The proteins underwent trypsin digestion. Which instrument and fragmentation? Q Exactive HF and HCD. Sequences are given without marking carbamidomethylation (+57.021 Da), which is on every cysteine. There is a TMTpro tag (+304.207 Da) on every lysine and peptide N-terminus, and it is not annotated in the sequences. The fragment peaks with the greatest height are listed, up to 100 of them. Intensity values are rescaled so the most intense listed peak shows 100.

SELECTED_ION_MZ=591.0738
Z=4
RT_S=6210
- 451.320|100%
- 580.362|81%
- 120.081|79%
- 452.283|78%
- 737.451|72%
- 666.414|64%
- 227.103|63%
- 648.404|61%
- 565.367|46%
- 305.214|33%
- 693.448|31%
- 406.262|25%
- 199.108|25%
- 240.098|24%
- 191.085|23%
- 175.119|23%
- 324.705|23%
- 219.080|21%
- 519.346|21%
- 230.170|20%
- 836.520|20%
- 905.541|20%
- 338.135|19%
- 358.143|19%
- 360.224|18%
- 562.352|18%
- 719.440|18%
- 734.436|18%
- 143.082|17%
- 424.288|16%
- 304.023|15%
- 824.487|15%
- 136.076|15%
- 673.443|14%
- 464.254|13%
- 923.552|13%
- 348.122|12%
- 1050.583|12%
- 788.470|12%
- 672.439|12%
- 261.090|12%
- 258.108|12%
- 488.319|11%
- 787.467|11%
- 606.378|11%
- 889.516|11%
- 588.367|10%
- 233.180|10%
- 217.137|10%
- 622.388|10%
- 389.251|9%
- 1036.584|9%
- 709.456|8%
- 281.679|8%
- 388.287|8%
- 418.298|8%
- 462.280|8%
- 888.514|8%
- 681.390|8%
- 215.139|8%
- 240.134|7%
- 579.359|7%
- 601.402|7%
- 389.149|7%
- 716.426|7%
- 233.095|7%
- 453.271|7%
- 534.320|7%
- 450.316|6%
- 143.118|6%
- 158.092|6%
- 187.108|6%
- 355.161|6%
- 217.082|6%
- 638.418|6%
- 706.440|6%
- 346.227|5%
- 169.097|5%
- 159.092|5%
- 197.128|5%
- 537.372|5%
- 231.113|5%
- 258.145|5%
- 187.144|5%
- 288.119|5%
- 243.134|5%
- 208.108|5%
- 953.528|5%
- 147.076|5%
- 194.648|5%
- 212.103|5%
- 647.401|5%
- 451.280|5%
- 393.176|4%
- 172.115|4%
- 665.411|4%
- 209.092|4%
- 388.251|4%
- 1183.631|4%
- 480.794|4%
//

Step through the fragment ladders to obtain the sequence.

Since the precursor at m/z 591.0738 has charge 4+, its neutral mass is 2360.266 Da.

Reading the y ions from the C-terminus, with water plus a proton (19.018) as the start:
y1 451.320: +432.302 = K(+304.21)
y2 580.362: +129.042 = E
y3 693.448: +113.086 = L/I
y4 824.487: +131.039 = M
y5 953.528: +129.041 = E
y6 1050.583: +97.055 = P
Interval from the last y ion to the full peptide (MH+): 1310.69 = a stretch of undetermined residues

With a proton (1.007) as the starting point, the b ladder from the N-terminus reads:
b1 452.283: +451.276 = F with the terminal +304.21
b2 565.367: +113.084 = L/I
b3 666.414: +101.047 = T
b4 737.451: +71.037 = A
b5 836.520: +99.069 = V
b6 923.552: +87.032 = S
b8 1183.631: +260.079 = possibly E + M (order not shown)

Given the precursor mass, the b ion at 1183.631 and the y ion at 1050.583 break bonds that are 128.07 apart: Q

The steps fix FLTAVS(260.079 Da)QPEMLEK, where a mass stands for residues that they leave open. I and L are not distinguished.

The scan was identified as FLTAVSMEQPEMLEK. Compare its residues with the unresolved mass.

Gap 260.079 -> ME (260.083)
The whole peptide comes to 2360.262 Da, against 2360.266 measured.

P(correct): 99%
Peak identities: 451.320 is y1 | 580.362 is y2 | 120.081 is F immonium | 452.283 is b1 | 737.451 is b4 | 666.414 is b3 | 227.103 is PE internal | 648.404 is b3-18 | 565.367 is b2 | 305.214 is cleaved tag | 693.448 is y3 | 199.108 is PE-28 internal | 240.098 is EQ-18 internal | 191.085 is SM-28 internal | 219.080 is SM internal | 836.520 is b5 | 905.541 is b6-18 | 358.143 is PEM internal | 562.352 is y2-18 | 719.440 is b4-18 | 424.288 is a1 | 824.487 is y4 | 923.552 is b6 | 348.122 is SME internal | 1050.583 is y6 | 261.090 is ME internal | 258.108 is EQ internal | 1036.584 is b7-18 | 709.456 is a4 | 281.679 is y2-18(2+) | 215.139 is LT internal | 240.134 is AVS-18 internal | 389.149 is MEQ internal | 233.095 is ME-28 internal | 187.108 is VS internal | 355.161 is EQP internal | 638.418 is a3 | 169.097 is VS-18 internal | 197.128 is LT-18 internal | 537.372 is a2 | 258.145 is AVS internal | 187.144 is LT-28 internal | 243.134 is LE internal | 953.528 is y5 | 209.092 is PE-18 internal | 1183.631 is b8
Apparently also in the isolation window: TLSQFTDALVTIR (3+, m/z 590.34): 175.119 is y1 | 389.251 is y3 | 488.319 is y4 | 519.346 is b2 | 601.402 is y5 | 606.378 is b3 | 672.439 is y6 | 734.436 is b4 | 787.467 is y7 | 888.514 is y8